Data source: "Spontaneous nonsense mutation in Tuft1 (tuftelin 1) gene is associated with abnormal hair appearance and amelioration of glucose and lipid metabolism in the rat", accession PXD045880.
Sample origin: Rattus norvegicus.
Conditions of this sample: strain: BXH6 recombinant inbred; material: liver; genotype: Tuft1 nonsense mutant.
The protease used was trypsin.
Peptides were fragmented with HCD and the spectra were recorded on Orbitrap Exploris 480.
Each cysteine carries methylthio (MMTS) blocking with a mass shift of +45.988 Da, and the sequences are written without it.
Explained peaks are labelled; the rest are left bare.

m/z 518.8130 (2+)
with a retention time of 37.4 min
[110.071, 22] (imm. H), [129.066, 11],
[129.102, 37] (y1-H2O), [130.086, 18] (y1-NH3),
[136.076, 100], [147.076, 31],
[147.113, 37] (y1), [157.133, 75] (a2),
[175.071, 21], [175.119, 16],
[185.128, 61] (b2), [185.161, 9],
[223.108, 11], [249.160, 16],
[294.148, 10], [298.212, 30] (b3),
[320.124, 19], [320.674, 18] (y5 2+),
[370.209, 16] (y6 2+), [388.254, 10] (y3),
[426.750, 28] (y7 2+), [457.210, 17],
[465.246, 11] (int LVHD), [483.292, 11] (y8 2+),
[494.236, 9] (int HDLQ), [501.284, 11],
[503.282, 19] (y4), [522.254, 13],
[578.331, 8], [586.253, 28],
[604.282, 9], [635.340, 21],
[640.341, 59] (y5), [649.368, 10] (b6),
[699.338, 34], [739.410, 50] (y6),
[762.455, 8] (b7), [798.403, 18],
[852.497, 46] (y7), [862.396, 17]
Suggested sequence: ALLVHDLQK, 0.99
Chemical formula: C47H81N13O13
Calculated monoisotopic mass: 1035.6077 Da
Bond coverage: 8 of 8
Protein match: Golgi brefeldin A resistant guanine nucleotide exchange factor 1 (Gbf1, F1M8X9)
Residues: 1574-1582
Organism: Rattus norvegicus
Measured neutral mass: 1035.611 Da